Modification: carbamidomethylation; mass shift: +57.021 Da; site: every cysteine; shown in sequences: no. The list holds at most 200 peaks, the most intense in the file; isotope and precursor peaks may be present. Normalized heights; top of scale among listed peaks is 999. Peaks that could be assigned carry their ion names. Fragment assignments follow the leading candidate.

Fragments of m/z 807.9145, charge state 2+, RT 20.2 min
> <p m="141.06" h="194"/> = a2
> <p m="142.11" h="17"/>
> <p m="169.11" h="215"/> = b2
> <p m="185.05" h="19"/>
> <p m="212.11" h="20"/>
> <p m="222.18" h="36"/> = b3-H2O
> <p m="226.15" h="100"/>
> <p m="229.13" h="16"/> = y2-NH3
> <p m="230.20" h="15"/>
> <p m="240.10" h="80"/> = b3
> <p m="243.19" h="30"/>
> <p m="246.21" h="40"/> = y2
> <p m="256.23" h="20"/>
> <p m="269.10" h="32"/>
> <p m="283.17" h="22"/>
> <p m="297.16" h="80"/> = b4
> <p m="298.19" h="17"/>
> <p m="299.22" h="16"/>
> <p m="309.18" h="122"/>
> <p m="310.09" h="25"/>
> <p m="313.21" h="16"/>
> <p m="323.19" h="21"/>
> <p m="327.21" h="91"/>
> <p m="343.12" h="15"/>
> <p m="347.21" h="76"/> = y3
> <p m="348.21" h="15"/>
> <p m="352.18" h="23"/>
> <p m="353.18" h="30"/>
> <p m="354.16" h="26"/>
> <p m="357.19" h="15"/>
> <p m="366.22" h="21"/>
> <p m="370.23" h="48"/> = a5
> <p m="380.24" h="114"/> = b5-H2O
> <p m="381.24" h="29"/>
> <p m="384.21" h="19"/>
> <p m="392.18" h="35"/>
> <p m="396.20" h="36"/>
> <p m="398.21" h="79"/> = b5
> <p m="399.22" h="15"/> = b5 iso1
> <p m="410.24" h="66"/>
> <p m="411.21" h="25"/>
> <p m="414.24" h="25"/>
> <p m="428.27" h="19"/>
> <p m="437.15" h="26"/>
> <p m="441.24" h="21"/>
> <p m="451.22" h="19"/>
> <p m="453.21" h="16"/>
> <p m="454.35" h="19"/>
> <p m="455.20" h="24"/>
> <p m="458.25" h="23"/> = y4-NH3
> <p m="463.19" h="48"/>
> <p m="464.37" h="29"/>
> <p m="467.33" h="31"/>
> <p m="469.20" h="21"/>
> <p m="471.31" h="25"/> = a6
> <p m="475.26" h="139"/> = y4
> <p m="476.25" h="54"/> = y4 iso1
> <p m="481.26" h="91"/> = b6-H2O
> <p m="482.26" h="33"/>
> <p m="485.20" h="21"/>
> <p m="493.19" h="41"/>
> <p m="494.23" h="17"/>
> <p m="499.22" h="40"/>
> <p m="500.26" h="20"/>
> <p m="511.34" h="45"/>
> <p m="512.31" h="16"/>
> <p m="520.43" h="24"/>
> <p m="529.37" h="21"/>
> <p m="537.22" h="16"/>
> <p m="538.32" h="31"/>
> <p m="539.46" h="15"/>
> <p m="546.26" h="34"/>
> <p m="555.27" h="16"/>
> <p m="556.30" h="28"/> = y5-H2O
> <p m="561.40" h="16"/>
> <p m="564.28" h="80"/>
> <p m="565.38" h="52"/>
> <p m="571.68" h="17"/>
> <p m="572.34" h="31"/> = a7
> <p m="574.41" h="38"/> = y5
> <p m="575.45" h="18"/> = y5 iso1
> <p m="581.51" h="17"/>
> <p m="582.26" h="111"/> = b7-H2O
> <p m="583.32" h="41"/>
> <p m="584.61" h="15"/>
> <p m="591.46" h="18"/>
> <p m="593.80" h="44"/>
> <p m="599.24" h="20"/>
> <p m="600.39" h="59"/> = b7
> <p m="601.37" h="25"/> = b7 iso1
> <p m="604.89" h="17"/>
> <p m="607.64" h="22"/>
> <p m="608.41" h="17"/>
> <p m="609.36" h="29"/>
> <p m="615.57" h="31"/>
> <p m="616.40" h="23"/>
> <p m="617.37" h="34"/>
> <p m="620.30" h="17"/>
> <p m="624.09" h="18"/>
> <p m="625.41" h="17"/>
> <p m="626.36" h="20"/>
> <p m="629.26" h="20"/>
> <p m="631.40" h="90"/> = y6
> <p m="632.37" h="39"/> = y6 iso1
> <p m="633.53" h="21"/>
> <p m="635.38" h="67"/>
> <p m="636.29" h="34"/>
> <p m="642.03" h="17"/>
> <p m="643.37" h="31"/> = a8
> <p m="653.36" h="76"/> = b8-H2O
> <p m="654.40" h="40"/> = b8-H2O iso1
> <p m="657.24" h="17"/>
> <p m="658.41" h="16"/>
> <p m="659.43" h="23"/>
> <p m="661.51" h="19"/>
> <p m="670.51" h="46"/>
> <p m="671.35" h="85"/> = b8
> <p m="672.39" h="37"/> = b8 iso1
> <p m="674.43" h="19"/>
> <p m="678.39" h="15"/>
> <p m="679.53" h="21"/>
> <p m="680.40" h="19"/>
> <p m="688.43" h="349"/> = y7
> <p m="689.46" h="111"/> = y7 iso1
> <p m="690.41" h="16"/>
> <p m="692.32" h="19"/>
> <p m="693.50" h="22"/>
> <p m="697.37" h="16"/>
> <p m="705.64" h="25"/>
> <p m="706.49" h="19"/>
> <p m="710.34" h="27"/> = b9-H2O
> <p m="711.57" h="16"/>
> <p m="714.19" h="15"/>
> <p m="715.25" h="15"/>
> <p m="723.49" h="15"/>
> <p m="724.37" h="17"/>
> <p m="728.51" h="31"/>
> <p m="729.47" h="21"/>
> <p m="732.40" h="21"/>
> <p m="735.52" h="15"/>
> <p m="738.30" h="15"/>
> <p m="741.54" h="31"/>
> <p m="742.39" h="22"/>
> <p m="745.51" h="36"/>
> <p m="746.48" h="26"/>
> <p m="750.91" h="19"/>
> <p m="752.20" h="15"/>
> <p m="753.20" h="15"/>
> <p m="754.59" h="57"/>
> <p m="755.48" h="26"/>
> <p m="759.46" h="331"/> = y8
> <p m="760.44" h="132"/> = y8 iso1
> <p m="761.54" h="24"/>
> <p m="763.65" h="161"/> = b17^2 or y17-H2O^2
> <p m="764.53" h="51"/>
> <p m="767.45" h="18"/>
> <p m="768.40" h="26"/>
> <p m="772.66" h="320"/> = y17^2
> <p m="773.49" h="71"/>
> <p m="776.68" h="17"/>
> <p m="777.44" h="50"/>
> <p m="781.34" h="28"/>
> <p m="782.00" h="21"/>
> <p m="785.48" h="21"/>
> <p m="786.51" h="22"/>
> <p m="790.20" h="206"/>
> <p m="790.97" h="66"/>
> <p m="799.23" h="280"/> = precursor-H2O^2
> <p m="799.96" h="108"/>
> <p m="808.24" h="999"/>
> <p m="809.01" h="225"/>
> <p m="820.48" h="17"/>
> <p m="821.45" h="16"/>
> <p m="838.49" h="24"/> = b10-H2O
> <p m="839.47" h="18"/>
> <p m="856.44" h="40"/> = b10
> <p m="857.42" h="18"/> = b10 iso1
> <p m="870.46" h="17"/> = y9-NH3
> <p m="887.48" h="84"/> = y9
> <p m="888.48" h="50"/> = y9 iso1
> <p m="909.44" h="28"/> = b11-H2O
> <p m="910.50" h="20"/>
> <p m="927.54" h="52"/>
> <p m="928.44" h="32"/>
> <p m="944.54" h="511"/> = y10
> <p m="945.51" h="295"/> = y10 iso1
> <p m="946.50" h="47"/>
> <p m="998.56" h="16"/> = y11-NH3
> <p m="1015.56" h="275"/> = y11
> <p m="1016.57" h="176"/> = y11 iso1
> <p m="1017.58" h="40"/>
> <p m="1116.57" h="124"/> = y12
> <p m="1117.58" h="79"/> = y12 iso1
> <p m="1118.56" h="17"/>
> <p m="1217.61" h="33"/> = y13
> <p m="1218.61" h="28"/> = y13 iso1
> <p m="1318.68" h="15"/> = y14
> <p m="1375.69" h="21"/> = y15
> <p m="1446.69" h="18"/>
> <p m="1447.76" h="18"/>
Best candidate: APAGTTTAGQAGGVQTRA
ID confidence: 99%
PTMs: none | Chemical formula: C65H111N23O25 | Calculated monoisotopic mass: 1613.8121 Da | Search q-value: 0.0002 | Observed mass: 1613.814 Da | Residues whose order the peaks leave open: R17-A18

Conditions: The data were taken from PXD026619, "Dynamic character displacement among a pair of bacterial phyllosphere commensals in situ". Organisms in this study: Rhizobium sp. Leaf68 and Sphingomonas sp. Leaf257. Proteins were digested with trypsin. Spectra were acquired by HCD fragmentation; the instrument was Orbitrap Fusion. Expect fragment mass errors of up to 0.5 m/z.